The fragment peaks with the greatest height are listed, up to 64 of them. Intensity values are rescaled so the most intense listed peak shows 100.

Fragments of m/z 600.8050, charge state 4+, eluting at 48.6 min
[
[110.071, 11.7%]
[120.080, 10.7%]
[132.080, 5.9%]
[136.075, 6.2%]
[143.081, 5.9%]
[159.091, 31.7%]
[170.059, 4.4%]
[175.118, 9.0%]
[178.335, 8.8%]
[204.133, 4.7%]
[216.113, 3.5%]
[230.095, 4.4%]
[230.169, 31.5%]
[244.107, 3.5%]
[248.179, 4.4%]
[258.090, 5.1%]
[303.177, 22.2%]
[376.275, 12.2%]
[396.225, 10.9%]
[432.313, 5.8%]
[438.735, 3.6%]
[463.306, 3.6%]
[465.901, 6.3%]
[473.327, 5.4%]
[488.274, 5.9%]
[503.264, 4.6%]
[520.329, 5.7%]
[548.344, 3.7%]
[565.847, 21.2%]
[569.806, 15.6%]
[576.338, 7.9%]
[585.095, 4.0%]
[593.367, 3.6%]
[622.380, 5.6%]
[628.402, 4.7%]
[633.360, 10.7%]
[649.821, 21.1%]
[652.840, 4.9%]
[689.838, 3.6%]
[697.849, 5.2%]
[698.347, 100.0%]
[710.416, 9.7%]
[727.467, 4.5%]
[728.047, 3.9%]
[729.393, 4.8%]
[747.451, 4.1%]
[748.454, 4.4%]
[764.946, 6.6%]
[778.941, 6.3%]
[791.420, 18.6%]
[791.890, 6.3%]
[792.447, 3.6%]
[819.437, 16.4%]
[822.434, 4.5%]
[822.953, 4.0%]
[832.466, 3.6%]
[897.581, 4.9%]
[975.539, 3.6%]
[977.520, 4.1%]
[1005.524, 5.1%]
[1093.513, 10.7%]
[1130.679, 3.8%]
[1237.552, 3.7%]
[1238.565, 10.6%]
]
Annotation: 175.12 [y1 +R], 303.18 [y3 +GA], 975.54 [y7], 488.27 [y7 2+], 569.81 [y8 2+ +Y], 649.82 [y9 2+ +C[Carbamidomethyl]], 698.35 [y10 2+ +P], 465.90 [y10 3+], 728.05 [y14 3+], 576.34 [b3 +SMK[TMT6plex]], 633.36 [b4 +G], 819.44 [b5 +W], 1005.52 [b6 +W], 503.26 [b6 2+], 689.84 [y10-NH3 2+], 548.34 [a3], 977.52 [a6], 216.11 [int. GW-CO], 230.10 [int. PC[Carbamidomethyl]-CO], 244.11 [int. GW], 258.09 [int. PC[Carbamidomethyl]], 136.08 [immonium Y], 159.09 [immonium W], 230.17 [cleaved tag]
Match: SMK[TMT6plex]GWWPC[Carbamidomethyl]YAEK[TMT6plex]DGAR
ID confidence: very high, 99%
Other candidates: none
PTMs: a TMT 6/10/11-plex tag on K3, carbamidomethylation on C8 and a TMT 6/10/11-plex tag on K12
Calculated monoisotopic mass: 2399.1920 Da
Precursor error: -0.5 ppm
Explained intensity: 55%
Backbone bonds with an ion: 10 of 15
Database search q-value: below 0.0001
Taxon: Homo sapiens
Precursor neutral mass: 2399.191 Da
Residues whose order the peaks leave open: S1-M2, A10-D13, G14-A15

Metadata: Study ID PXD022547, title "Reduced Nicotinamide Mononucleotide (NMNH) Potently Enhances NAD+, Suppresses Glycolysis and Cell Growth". Species: Homo sapiens. Conditions of this sample: material: cultured cells. Digestion protease: trypsin. Fragmentation was carried out by HCD, with Orbitrap Fusion Lumos as the instrument.